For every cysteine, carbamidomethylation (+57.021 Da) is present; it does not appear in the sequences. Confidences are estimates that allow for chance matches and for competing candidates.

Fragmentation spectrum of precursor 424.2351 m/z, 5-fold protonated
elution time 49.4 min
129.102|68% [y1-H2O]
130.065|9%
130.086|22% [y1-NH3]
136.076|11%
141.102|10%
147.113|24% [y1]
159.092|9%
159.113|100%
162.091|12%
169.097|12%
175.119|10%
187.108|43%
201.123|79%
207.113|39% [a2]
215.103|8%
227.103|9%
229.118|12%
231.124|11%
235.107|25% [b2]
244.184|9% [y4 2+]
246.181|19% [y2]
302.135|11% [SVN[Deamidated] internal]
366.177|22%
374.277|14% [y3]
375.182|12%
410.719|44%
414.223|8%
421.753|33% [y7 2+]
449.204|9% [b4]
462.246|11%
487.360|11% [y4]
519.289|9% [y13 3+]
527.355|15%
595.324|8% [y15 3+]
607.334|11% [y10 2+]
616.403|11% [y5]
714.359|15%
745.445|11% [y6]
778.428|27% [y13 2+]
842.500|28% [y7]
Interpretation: FSVN[Deamidated]LDVKHFSPEELKVK
Estimated confidence: 80%
Runners-up: FSVNLDVKHFSPEELKVK with an M+1 precursor, probability 15%
Organism: Homo sapiens
Measured neutral mass: 2116.139 Da

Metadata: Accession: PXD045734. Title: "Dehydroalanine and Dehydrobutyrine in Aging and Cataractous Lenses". Organism: Homo sapiens. Experimental condition: material: lens fiber cells; extract: urea-insoluble fraction; lens region: outer nucleus. Digestion: trypsin. Acquisition: HCD on Q Exactive.